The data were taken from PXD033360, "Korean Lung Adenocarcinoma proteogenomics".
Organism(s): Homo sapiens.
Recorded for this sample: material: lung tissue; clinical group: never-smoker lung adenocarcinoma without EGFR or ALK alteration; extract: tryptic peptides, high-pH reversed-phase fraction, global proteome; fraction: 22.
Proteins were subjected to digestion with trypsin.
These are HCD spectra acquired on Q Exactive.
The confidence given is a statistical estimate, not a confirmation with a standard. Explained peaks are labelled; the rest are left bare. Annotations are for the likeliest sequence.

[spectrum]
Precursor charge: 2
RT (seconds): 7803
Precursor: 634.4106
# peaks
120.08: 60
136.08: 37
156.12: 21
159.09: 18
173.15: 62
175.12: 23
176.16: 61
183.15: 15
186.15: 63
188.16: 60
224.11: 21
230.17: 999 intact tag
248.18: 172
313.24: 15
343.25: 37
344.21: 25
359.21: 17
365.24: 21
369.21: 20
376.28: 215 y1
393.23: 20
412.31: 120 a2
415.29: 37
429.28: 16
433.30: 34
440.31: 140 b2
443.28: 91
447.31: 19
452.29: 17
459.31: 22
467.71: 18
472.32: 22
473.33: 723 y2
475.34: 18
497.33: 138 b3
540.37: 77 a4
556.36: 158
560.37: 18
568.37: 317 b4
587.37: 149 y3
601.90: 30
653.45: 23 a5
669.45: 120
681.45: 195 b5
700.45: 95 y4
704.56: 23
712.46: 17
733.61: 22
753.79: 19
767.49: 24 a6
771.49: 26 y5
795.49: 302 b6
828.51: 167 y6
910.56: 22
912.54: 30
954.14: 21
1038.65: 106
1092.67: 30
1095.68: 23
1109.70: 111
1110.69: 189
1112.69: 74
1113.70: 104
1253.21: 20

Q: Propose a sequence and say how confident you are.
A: {"(tmt)-PIGALNPK(tmt)": 0.99}

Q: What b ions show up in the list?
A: b2, b3, b4, b5 and b6.

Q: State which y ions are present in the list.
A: y1, y2, y3, y4, y5 and y6.

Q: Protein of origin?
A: Neurobeachin (NBEA, Q8NFP9), residues 2346 to 2353; the same sequence is also encoded elsewhere (other genes: 1).